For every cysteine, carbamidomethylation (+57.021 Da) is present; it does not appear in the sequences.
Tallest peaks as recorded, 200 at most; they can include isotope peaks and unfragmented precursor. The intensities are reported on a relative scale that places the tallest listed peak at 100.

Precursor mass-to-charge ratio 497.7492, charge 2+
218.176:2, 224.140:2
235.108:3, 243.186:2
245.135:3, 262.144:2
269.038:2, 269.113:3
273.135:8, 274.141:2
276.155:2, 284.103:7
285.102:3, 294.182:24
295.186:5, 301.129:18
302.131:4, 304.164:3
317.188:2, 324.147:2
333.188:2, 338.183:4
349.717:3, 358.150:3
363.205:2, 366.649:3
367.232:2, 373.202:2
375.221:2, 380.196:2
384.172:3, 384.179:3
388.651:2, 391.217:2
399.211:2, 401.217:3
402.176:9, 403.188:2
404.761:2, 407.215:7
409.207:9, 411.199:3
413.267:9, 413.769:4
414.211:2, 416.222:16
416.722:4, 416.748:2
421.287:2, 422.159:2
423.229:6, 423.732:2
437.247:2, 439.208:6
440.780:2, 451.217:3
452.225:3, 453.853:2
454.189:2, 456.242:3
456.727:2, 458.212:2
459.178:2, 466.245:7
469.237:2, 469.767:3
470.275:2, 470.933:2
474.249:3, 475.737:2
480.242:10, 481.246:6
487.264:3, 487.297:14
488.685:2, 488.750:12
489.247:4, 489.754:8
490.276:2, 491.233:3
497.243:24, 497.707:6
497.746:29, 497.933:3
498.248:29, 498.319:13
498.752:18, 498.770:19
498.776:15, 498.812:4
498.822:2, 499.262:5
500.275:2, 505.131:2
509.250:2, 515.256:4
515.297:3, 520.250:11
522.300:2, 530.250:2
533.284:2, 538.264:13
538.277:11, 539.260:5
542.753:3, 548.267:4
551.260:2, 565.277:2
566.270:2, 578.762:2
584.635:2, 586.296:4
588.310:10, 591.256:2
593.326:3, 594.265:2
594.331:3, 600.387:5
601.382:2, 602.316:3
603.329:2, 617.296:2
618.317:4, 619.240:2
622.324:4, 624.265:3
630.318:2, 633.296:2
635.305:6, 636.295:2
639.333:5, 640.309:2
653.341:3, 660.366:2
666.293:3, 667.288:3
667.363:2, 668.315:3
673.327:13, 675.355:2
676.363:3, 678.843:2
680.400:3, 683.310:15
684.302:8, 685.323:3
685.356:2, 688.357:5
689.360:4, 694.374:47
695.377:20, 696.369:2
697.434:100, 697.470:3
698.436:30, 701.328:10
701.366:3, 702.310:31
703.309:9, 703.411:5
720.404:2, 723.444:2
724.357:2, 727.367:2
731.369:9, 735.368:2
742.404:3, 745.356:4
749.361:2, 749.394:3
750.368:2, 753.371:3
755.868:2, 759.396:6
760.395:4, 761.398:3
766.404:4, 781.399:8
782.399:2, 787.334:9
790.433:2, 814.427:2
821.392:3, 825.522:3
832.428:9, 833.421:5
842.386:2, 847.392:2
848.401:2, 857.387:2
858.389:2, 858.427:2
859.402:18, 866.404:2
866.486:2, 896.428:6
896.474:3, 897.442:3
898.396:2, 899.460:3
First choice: YHTIADFK
Estimated confidence: 90%
Modified residues: none | Chemical formula: C47H67N11O13 | Calculated mass: 993.4920 Da | Error: -8.2 ppm | Matched intensity: 24% | Bonds covered: 7 of 7 | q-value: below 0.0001 | Residues whose order the peaks leave open: none
Ion assignments:
- 273.135: a2
- 274.141: a2 isotope
- 294.182: y2
- 295.186: y2 isotope
- 301.129: b2
- 302.131: b2 isotope
- 384.172: b3-H2O
- 402.176: b3
- 407.215: y7-H2O(2+)
- 409.207: y3
- 416.222: y7(2+)
- 416.722: y7(2+) isotope
- 480.242: y4
- 481.246: y4 isotope
- 487.264: a4
- 488.750: p-H2O(2+)
- 489.247: p-H2O(2+) isotope
- 515.256: b4
- 586.296: b5
- 593.326: y5
- 673.327: a6
- 676.363: y6-H2O
- 683.310: b6-H2O
- 694.374: y6
- 695.377: y6 isotope
- 701.328: b6
- 848.401: b7

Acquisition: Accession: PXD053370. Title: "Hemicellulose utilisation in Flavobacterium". Biological source: Flavobacterium sp. F52. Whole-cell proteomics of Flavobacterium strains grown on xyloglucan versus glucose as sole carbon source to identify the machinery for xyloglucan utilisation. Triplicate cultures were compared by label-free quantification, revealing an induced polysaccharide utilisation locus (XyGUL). Sample details: strain: DSM2064 (UW101); material: whole cells; medium: minimal A medium with xyloglucan. Peptides were generated by digestion with trypsin. The instrument used was Orbitrap Fusion.